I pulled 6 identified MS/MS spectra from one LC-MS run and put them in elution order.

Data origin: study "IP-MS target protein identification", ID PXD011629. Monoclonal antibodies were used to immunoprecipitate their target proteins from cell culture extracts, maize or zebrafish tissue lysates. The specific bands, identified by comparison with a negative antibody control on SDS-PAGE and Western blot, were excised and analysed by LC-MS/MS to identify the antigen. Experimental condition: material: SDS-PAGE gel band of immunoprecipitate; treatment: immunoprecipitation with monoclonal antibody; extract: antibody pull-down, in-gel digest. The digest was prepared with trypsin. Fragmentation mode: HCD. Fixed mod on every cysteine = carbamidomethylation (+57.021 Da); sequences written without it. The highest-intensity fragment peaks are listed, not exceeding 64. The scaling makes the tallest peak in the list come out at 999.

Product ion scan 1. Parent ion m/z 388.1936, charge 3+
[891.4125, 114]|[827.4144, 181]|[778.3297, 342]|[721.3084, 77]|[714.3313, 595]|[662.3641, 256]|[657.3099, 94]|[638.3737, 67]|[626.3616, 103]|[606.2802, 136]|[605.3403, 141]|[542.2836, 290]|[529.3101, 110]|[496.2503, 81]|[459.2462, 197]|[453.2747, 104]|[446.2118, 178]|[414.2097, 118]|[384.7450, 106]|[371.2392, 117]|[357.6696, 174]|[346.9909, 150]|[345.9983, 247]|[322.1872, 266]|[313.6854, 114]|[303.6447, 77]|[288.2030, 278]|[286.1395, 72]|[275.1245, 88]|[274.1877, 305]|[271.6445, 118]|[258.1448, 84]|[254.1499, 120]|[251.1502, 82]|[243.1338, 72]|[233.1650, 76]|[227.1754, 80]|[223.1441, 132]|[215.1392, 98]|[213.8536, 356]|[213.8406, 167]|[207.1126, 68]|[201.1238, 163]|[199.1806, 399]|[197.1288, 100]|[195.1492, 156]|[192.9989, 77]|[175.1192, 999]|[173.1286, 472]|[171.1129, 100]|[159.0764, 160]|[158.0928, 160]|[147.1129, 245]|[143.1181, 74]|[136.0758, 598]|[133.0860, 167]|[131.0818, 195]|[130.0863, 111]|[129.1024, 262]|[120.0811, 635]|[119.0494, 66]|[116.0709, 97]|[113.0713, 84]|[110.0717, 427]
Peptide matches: {"ASLLGDM(+15.99)HFR": "99%"}
Annotation: 175.1192 = y_1; 120.0811 = imm(F); 714.3313 = y_6-CH4SO; 110.0717 = imm(H); 778.3297 = y_6; 542.2836 = y_4-CH4SO; 322.1872 = y_2; 459.2462 = y_3; 131.0818 = a_2; 827.4144 = y_7-CH4SO; 446.2118 = y_7^2; 158.0928 = y_1-NH3; 159.0764 = b_2; 606.2802 = y_4; 254.1499 = b_3-H2O; 271.6445 = y_4-CH4SO^2; 414.2097 = y_7-CH4SO^2; 891.4125 = y_7; 657.3099 = y_5-CH4SO; 303.6447 = y_4^2; 721.3084 = y_5; 286.1395 = internal-LGD

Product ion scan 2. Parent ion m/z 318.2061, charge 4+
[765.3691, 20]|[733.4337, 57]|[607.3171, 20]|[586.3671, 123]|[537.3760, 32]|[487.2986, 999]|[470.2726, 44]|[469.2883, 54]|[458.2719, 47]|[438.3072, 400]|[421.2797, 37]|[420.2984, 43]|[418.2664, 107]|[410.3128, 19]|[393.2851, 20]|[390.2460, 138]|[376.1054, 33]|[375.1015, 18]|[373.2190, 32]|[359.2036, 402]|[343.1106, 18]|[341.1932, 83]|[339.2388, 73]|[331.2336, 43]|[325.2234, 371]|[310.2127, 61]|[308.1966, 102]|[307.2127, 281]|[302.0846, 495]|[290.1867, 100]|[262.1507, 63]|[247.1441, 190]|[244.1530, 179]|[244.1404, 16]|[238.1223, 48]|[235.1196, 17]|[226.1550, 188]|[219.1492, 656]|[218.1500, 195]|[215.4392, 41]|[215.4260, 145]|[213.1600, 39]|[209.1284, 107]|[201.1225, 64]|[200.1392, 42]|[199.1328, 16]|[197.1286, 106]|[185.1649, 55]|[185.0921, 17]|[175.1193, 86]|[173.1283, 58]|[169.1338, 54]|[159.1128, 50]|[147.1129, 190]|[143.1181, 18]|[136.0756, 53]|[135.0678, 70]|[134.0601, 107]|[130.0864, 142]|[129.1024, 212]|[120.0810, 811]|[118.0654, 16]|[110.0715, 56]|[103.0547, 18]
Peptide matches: {"KPVIVFVPSRK": "99%"}
Annotation: 487.2986 = y_4; 120.0810 = imm(F); 219.1492 = internal-VF-CO; 438.3072 = b_4; 325.2234 = b_3; 307.2127 = b_3-H2O; 129.1024 = y_1-H2O; 147.1129 = y_1; 247.1441 = internal-VF; 226.1550 = b_2; 244.1530 = y_4^2; 130.0864 = y_1-NH3; 390.2460 = y_3; 586.3671 = y_5; 209.1284 = b_2-NH3; 197.1286 = internal-PV; 308.1966 = b_3-NH3; 341.1932 = internal-PSR; 310.2127 = internal-PVI; 733.4337 = y_6; 185.1649 = internal-VI-CO; 169.1338 = internal-PV-CO; 469.2883 = y_4-H2O; 470.2726 = y_4-NH3; 420.2984 = b_4-H2O; 213.1600 = internal-VI; 421.2797 = b_4-NH3; 537.3760 = b_5; 373.2190 = y_3-NH3; 410.3128 = a_4; 185.0921 = internal-PS; 244.1404 = internal-SR

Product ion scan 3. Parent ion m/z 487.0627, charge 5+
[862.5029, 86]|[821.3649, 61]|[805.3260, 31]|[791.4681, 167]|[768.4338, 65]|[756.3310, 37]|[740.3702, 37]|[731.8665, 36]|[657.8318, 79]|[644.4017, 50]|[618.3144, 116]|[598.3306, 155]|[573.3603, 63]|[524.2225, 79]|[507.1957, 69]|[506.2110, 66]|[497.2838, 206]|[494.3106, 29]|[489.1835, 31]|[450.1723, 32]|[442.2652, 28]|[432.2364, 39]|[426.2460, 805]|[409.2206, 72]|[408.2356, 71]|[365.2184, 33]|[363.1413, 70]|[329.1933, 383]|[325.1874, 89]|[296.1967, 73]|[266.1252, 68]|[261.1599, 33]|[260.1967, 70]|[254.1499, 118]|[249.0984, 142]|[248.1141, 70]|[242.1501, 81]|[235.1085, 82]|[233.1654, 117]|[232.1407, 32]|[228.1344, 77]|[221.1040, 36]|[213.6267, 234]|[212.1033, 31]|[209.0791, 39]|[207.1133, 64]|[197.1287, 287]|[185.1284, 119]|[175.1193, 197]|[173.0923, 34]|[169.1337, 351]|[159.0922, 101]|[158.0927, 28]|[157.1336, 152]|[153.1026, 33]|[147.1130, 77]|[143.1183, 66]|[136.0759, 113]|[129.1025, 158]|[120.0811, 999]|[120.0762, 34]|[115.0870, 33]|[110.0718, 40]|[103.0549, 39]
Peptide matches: {"QHNSGPNSKPVVSFIAGLTAPPGR": "90%"}
Annotation: 120.0811 = imm(F); 426.2460 = y_4; 329.1933 = y_3; 169.1337 = internal-PV-CO; 197.1287 = internal-PV; 213.6267 = y_4^2; 497.2838 = y_5; 175.1193 = y_1; 598.3306 = y_6; 157.1336 = internal-IA-CO; 249.0984 = b_2-NH3; 185.1284 = internal-IA; 233.1654 = internal-FI-CO; 235.1085 = internal-SF; 242.1501 = internal-IAG; 657.8318 = b_13-H2O^2; 524.2225 = b_5; 296.1967 = internal-PVV; 409.2206 = y_4-NH3; 408.2356 = y_4-H2O; 248.1141 = b_2-H2O; 363.1413 = b_3-NH3; 507.1957 = b_5-NH3; 266.1252 = b_2; 506.2110 = b_5-H2O; 768.4338 = y_8; 207.1133 = internal-SF-CO; 110.0718 = imm(H); 740.3702 = b_14^2; 173.0923 = internal-TA; 261.1599 = internal-FI; 232.1407 = y_2; 450.1723 = b_4-NH3; 212.1033 = internal-PN; 805.3260 = b_8-NH3; 158.0927 = y_1-NH3

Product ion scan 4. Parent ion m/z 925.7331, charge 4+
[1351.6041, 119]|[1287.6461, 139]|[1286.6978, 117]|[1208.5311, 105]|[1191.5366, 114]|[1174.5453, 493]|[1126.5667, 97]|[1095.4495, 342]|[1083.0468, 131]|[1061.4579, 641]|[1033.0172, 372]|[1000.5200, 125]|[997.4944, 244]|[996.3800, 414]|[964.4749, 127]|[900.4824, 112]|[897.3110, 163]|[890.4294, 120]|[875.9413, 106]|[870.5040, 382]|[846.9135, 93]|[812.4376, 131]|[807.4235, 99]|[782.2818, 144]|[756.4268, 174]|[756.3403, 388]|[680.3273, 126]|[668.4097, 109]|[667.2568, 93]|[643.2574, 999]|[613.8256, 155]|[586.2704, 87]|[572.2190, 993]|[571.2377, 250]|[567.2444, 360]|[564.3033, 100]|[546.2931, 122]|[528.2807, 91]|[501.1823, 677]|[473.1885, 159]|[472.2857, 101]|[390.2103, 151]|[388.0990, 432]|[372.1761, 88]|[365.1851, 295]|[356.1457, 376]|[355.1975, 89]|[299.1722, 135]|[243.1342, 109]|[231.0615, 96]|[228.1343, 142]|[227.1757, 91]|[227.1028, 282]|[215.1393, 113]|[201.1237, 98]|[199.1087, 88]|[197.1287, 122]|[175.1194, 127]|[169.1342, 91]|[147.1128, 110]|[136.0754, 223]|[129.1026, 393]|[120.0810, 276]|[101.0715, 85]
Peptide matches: {"KQSKPVTTPEEIAQVATISANGDKEIGNIISDAM(+15.99)K": "90%"}
Annotation: 129.1026 = y_1-H2O; 870.5040 = b_8; 567.2444 = y_5; 365.1851 = y_3; 120.0810 = b_2-H2O^2; 228.1343 = b_4-NH3^2; 964.4749 = y_9; 680.3273 = y_6; 890.4294 = y_8-NH3; 900.4824 = y_9-CH4SO; 147.1128 = y_1; 668.4097 = b_6; 472.2857 = b_4; 101.0715 = imm(Q)

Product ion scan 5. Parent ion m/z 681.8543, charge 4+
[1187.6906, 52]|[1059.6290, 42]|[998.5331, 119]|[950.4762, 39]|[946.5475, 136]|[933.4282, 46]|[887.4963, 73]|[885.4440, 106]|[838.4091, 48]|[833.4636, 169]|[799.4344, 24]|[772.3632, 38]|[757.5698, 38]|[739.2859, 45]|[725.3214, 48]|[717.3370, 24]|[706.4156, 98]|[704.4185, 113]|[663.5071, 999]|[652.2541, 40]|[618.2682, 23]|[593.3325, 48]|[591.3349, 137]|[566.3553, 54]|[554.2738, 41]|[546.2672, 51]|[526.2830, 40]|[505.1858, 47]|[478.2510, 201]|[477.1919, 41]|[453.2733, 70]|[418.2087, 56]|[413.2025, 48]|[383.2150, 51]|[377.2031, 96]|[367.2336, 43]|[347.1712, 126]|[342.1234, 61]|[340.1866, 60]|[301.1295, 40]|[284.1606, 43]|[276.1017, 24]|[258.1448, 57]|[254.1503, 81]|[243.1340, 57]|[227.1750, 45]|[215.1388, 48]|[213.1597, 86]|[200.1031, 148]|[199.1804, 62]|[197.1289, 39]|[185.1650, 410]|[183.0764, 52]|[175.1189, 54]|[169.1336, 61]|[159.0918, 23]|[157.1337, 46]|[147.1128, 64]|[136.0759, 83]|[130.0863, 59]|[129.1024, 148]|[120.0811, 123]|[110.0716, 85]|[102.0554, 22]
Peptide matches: {"VIGM(+15.99)HYFSPVDKM(+15.99)QLLEIITTEK": "99%"}
Annotation: 185.1650 = a_2; 478.2510 = y_4; 833.4636 = y_7; 129.1024 = y_1-H2O; 591.3349 = y_5; 946.5475 = y_8; 120.0811 = imm(F); 704.4185 = y_6; 377.2031 = y_3; 213.1597 = b_2; 110.0716 = imm(H); 136.0759 = imm(Y); 147.1128 = y_1; 342.1234 = internal-GM(+15.99)H; 130.0863 = y_1-NH3; 258.1448 = y_2-H2O; 1187.6906 = y_10; 505.1858 = internal-GM(+15.99)HY; 933.4282 = b_8-H2O; 284.1606 = internal-SPV; 1059.6290 = y_9; 554.2738 = b_5; 526.2830 = a_5; 717.3370 = b_6; 102.0554 = imm(E)

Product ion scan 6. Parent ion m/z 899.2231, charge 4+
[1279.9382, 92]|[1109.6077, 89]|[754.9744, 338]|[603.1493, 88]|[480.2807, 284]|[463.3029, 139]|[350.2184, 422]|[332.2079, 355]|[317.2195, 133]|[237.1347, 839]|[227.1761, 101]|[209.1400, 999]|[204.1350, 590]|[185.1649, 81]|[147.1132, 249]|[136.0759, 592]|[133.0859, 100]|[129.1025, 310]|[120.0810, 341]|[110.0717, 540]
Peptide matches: {"HVIILM(+15.99)TDGLHNM(+15.99)GGDPITVIDEIRDLLYIGK": "90%"}
Annotation: 209.1400 = a_2; 237.1347 = b_2; 136.0759 = imm(Y); 204.1350 = y_2; 110.0717 = imm(H); 350.2184 = b_3; 332.2079 = b_3-H2O; 129.1025 = y_1-H2O; 480.2807 = y_4; 147.1132 = y_1; 463.3029 = b_4; 317.2195 = y_3; 227.1761 = internal-II; 1109.6077 = b_10